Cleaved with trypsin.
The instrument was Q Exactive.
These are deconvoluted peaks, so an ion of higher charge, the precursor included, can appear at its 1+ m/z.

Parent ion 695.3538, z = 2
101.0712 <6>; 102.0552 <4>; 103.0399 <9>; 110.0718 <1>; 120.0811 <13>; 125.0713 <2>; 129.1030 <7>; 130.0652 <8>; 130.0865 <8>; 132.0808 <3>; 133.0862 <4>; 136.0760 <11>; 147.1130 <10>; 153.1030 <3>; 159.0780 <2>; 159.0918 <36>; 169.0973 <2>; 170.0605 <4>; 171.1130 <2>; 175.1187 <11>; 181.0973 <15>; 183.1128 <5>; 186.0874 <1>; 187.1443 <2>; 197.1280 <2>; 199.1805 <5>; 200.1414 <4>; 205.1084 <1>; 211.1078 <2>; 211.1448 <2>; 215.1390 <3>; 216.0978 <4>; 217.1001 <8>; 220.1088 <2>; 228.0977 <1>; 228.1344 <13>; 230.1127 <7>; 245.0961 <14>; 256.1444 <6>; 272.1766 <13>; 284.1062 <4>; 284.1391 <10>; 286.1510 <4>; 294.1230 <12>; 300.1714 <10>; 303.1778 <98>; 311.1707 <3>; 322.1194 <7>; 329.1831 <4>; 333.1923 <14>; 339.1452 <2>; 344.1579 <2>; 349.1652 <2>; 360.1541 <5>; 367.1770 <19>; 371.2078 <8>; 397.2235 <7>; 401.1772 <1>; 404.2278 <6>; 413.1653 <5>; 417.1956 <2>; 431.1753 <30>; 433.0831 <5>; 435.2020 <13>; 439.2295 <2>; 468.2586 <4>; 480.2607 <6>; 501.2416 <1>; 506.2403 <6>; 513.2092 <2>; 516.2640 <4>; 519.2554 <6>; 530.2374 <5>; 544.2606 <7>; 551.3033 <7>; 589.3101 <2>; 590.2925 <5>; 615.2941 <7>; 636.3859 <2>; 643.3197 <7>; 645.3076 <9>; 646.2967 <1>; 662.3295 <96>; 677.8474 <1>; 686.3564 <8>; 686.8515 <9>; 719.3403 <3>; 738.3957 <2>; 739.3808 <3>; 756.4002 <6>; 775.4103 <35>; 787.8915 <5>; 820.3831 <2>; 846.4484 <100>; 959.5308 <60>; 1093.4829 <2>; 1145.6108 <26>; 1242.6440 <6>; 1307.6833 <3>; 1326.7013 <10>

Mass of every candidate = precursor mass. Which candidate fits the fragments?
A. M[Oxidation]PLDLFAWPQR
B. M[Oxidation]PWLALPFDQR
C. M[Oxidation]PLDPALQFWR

The answer is B, M[Oxidation]PWLALPFDQR.

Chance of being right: 99%
Fragment ions: imm Q at 101.07 | imm F at 120.08 | imm W at 159.09 | y1 at 175.12 | b2-CH4SO at 181.10 | LP internal at 211.14 | a2 at 217.10 | b2 at 245.10 | PW-CO internal at 256.14 | WL-CO internal at 272.18 | PW internal at 284.14 | y2-NH3 at 286.15 | WL internal at 300.17 | y2 at 303.18 | PFD internal at 360.15 | b3-CH4SO at 367.18 | WLA internal at 371.21 | PWL internal at 397.22 | y3-NH3 at 401.18 | b3-H2O at 413.17 | b3 at 431.18 | PWLA internal at 468.26 | b4-CH4SO at 480.26 | a4 at 516.26 | b4 at 544.26 | b5 at 615.29 | y5-NH3 at 645.31 | y5 at 662.33 | p-H2O^2 at 686.36 | y6 at 775.41 | y7 at 846.45 | y8 at 959.53 | y9 at 1145.61